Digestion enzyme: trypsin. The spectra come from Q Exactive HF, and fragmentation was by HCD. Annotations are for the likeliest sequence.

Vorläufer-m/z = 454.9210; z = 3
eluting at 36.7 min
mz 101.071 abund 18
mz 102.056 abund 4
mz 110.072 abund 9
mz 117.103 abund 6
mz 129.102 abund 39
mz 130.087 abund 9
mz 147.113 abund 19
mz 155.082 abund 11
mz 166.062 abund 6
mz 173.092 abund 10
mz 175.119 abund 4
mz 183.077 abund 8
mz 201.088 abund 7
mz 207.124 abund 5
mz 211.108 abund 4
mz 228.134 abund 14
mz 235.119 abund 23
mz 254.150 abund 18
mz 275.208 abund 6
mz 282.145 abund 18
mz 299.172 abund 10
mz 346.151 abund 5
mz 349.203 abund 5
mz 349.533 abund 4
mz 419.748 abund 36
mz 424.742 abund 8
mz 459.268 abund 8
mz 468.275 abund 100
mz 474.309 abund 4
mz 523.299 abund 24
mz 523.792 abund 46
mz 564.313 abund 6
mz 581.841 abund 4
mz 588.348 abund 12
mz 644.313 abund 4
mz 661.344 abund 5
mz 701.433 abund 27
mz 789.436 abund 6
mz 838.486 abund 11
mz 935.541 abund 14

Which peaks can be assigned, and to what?
y1 (147.113) | y2 (275.208) | y5 (474.309) | y6 (588.348) | y7 (701.433) | y8 (838.486) | y8++ (419.748) | y9 (935.541) | y9++ (468.275) | y11++ (581.841) | b2 (201.088) | y1-H2O (129.102) | y1-NH3 (130.087) | y10-NH3++ (523.792) | b2-H2O (183.077) | b3-H2O (282.145) | b6-H2O (644.313) | a1 (102.056) | a2 (173.092) | internal PH-CO (207.124) | internal VQ (228.134) | internal PH (235.119) | internal AVQ (299.172) | Imm-Q (101.071) | Imm-H (110.072)

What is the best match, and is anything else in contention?
1. EAVQPHLNAGAKK - 0.99

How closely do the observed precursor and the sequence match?
By calculation the m/z is 454.9211, which means an error of -0.3 ppm.

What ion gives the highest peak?
That peak, m/z 468.275, is y9++: the last 9 residues (PHLNAGAKK), charge 2+.

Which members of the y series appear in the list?
y1, y2, y5, y6, y7, y8, y9 and y11.